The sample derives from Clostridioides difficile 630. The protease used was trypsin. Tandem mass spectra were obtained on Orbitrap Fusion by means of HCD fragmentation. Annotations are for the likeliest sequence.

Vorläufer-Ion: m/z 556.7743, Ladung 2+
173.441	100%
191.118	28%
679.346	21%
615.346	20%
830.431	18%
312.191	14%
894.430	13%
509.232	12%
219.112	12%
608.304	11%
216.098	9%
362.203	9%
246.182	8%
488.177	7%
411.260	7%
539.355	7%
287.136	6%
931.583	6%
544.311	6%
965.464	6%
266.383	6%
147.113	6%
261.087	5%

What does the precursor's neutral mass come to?
(m/z − 1.00728) × 2 = 1111.534 Da.

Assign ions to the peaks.
- y1, 147.113
- y4, 362.203
- y5, 509.232
- y6, 608.304
- y7, 679.346
- y9, 894.430
- y10, 965.464
- b2, 219.112
- y7-64, 615.346
- y9-64, 830.431
- a2, 191.118
- internal GSA, 216.098

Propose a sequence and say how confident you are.
  FASQAVM[Oxidation]GSAK [high, 99%]

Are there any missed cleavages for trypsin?
Zero missed sites.

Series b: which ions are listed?
b2.

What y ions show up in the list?
y1, y4, y5, y6, y7, y9 and y10.